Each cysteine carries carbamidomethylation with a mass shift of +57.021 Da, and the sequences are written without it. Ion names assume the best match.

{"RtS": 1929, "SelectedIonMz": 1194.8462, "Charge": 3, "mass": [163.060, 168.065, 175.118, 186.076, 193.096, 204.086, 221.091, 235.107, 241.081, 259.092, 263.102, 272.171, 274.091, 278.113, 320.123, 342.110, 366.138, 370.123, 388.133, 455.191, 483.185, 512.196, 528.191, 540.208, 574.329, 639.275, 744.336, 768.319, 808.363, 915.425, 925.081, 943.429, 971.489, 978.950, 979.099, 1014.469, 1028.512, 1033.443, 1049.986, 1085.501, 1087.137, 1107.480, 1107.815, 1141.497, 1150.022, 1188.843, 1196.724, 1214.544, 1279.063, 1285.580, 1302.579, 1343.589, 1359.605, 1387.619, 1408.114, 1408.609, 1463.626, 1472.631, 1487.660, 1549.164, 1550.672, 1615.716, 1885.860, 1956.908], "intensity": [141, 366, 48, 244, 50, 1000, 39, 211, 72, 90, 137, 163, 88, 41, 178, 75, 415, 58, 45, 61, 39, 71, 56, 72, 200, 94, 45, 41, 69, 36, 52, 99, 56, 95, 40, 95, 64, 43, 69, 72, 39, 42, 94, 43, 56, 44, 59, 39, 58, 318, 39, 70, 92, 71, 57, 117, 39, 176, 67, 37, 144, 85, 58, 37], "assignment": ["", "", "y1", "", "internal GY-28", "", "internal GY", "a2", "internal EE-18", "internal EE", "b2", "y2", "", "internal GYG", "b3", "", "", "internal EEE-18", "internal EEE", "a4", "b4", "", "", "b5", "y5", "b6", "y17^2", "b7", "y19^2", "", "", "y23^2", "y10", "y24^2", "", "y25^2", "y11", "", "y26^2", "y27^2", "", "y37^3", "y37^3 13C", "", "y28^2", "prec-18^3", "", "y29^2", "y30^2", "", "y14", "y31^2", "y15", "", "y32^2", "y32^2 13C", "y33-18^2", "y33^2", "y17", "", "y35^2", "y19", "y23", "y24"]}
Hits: {"DFGYGVEEEEEEAAAAGGGVGAGAGGGCGPGGADSSKPR": "99%"}
PTMs: only the fixed ones
Chemical formula: C146H220N44O60S
Theoretical neutral mass: 3581.5237 Da
Intensity explained: 53%

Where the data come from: The digesting enzyme was trypsin. Fragmented using HCD.